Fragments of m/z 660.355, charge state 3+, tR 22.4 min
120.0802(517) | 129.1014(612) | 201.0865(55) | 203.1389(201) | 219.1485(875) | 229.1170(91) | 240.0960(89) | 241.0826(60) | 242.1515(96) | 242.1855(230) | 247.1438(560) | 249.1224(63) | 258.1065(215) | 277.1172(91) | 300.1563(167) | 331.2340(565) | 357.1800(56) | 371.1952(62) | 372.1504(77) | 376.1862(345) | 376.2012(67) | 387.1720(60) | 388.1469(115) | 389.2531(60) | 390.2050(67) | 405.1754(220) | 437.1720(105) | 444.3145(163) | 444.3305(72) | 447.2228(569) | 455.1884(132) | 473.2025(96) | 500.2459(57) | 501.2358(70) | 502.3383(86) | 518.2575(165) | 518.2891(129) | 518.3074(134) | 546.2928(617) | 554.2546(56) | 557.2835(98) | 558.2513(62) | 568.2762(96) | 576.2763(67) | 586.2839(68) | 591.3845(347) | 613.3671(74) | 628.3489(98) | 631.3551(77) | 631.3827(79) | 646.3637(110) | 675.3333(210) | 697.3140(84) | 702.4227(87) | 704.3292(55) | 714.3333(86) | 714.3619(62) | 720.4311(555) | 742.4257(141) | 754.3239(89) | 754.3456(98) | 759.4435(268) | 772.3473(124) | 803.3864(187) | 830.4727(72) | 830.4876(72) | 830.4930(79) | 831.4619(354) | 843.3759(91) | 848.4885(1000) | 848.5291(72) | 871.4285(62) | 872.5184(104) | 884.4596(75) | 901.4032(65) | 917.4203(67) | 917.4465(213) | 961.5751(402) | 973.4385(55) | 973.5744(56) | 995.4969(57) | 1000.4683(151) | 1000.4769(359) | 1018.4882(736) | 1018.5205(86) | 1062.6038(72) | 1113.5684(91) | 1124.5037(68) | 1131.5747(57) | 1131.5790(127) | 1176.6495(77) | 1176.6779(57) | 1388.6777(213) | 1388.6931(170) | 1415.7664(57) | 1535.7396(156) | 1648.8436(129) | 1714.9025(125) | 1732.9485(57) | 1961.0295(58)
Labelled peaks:
m/z 203.1389: y2
m/z 331.2340: y3
m/z 444.3145: y4
m/z 591.3845: y5
m/z 720.4311: y6
m/z 848.4885: y7
m/z 961.5751: y8
m/z 1062.6038: y9
m/z 1176.6495: y10
m/z 247.1438: b2
m/z 376.1862: b3
m/z 447.2228: b4
m/z 546.2928: b5
m/z 675.3333: b6
m/z 803.3864: b7
m/z 917.4465: b8
m/z 1018.4882: b9
m/z 1131.5747: b10
m/z 1388.6777: b12
m/z 1535.7396: b13
m/z 1648.8436: b14
m/z 702.4227: y6-H2O
m/z 830.4727: y7-H2O
m/z 831.4619: y7-NH3
m/z 1415.7664: y12-H2O
m/z 1714.9025: y15-H2O
m/z 1000.4769: b9-H2O
m/z 1113.5684: b10-H2O
m/z 219.1485: a2
m/z 201.0865: internal-EA
m/z 229.1170: internal-VE
m/z 240.0960: internal-EQ-H2O
m/z 242.1515: internal-LQ
m/z 242.1855: internal-LK
m/z 249.1224: internal-EF-CO
m/z 258.1065: internal-EQ
m/z 277.1172: internal-EF
m/z 300.1563: internal-VEA
m/z 357.1800: internal-VEQ
m/z 371.1952: internal-LQE
m/z 372.1504: internal-EQN
m/z 389.2531: internal-FLK
m/z 390.2050: internal-EFL
m/z 405.1754: internal-QEF
m/z 473.2025: internal-EQNT
m/z 502.3383: internal-FLKL
m/z 518.2575: internal-LQEF
m/z 120.0802: imm F
Candidate: FVEAVEQNTLQEFLKLA (99%)
Theoretical neutral mass: 1978.0411 Da | Share of listed intensity explained: 70% | Cleavages seen: 14 of 16 | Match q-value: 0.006 | Protein match: SH3 domain-binding glutamic acid-rich-like protein 3 (SH3BGRL3, Q9H299) | Species: Homo sapiens | Precursor neutral mass: 1978.043 Da | Order taken from the database: F1-V2, L16-A17

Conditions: This one is from Homo sapiens. A protease was not used on the sample before the peptides were measured. The peptides were measured on Q Exactive Plus.